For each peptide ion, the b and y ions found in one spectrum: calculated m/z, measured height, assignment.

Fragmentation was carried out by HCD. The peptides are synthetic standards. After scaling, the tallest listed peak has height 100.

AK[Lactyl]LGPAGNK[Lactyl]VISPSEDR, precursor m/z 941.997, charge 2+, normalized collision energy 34
175.119 24 y1
272.160 68 b2
290.146 14 y2
385.245 13 b3
603.273 65 y5
690.305 100 y6
721.368 20 y13(2+)
749.878 10 y14(2+)
803.389 55 y7
806.420 7 y15(2+)
902.458 44 y8
1080.605 8 b10
1102.574 27 y9
1216.617 10 y10
1273.638 38 y11
1344.675 16 y12
1441.728 49 y13
1498.750 60 y14
1611.834 27 y15

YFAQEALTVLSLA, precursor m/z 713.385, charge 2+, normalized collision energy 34
203.139 100 y2
290.171 19 y3
311.139 79 b2
382.176 24 b3
403.255 10 y4
510.235 24 b4
639.277 41 b5
710.314 68 b6
823.398 51 b7
924.446 56 b8
1023.515 18 b9

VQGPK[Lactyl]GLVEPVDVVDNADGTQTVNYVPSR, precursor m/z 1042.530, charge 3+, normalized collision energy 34
175.119 15 y1
228.134 5 b2
262.151 2 y2
285.156 2 b3
359.204 100 y3
458.272 29 y4
468.251 2 y8(2+)
582.325 5 b5
621.336 8 y5
639.346 3 b6
735.378 22 y6
752.430 12 b7
834.447 8 y7
851.499 13 b8
935.495 14 y8
980.541 21 b9
1063.553 9 y9
1077.594 2 b10
1164.601 3 y10
1176.662 3 b11
1221.622 14 y11
1291.689 6 b12
1336.649 17 y12
1390.758 3 b13
1407.686 6 y13
1521.729 3 y14
1636.756 6 y15
1735.825 3 y16

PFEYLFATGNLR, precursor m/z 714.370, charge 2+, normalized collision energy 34
175.119 82 y1
245.128 55 b2
288.203 7 y2
374.171 66 b3
402.246 46 y3
459.267 6 y4
537.234 23 b4
560.315 21 y5
631.352 51 y6
778.421 100 y7
891.505 66 y8
1054.568 57 y9
1183.611 75 y10
1330.679 32 y11

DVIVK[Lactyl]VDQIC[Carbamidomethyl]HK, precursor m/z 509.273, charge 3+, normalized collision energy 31
147.113 46 y1
215.103 100 b2
284.172 42 y2
314.189 10 b5(2+)
328.187 35 b3
343.176 1 y5(2+)
427.255 4 b4
485.266 1 b8(2+)
627.371 2 b5
685.345 11 y5
705.892 2 y11(2+)
841.467 1 b7
899.440 1 y7
969.525 1 b8
1082.609 1 b9
1099.556 1 y8

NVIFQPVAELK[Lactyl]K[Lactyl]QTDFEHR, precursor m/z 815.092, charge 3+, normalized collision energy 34
175.119 27 y1
214.119 100 b2
312.178 32 y2
327.203 45 b3
441.220 10 y3
474.271 4 b4
566.773 2 y8(2+)
588.289 33 y4
602.330 2 b5
666.831 3 y9(2+)
703.316 14 y5
723.373 3 y10(2+)
787.894 3 y11(2+)
804.363 28 y6
820.456 1 b13(2+)
823.413 7 y12(2+)
872.947 2 y13(2+)
921.473 36 y14(2+)
932.422 39 y7
1059.037 2 y16(2+)
1132.538 57 y8
1332.654 42 y9
1445.738 26 y10
1574.781 17 y11
1645.818 23 y12
1744.886 4 y13
1841.939 20 y14

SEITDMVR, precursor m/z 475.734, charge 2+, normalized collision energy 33
175.119 38 y1
217.082 84 b2
274.187 6 y2
330.166 7 b3
405.228 38 y3
520.255 31 y4
621.302 100 y5
734.387 92 y6
863.429 3 y7

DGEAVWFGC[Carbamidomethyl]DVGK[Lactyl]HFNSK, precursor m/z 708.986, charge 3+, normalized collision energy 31
147.113 16 y1
173.056 41 b2
234.145 27 y2
302.098 100 b3
316.661 1 y5(2+)
348.188 21 y3
373.135 86 b4
416.719 1 y6(2+)
445.230 7 y7(2+)
472.204 15 b5
494.764 9 y8(2+)
495.256 26 y4
552.278 6 y9(2+)
632.293 1 y10(2+)
632.315 47 y5
658.283 9 b6
805.352 2 b7
815.851 1 b14(2+)
832.431 11 y6
876.912 1 y14(2+)
889.453 43 y7
988.521 23 y8
1005.462 1 y17(2+)
1103.548 13 y9
1320.600 7 y11
1493.637 1 b13

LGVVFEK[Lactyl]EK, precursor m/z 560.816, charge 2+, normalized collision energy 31
147.113 29 y1
171.113 36 b2
270.181 54 b3
276.155 7 y2
369.250 5 b4
376.695 3 y5(2+)
426.229 3 y6(2+)
475.763 1 y7(2+)
476.271 22 y3
504.274 5 y8(2+)
516.318 15 b5
605.314 16 y4
752.383 100 y5
851.451 87 y6
950.519 10 y7
1007.541 30 y8

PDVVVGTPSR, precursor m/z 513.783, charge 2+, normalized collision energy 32
175.119 100 y1
213.087 23 b2
262.151 7 y2
312.155 40 b3
359.204 52 y3
411.224 9 b4
517.273 11 y5
616.341 12 y6
668.361 1 b7
715.410 10 y7
814.478 8 y8
929.505 8 y9

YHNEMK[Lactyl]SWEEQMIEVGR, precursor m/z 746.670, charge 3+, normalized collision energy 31
175.119 74 y1
232.140 63 y2
287.171 11 y5(2+)
301.130 25 b2
331.209 62 y3
415.172 17 b3
438.189 11 b6(2+)
460.251 100 y4
481.705 6 b7(2+)
544.215 42 b4
573.336 83 y5
675.255 23 b5
703.788 7 b10(2+)
704.376 87 y6
767.817 7 b11(2+)
832.435 58 y7
833.337 15 b12(2+)
875.372 39 b6
961.477 35 y8
962.404 12 b7
1090.520 27 y9
1148.483 13 b8
1277.526 8 b9
1363.631 1 y11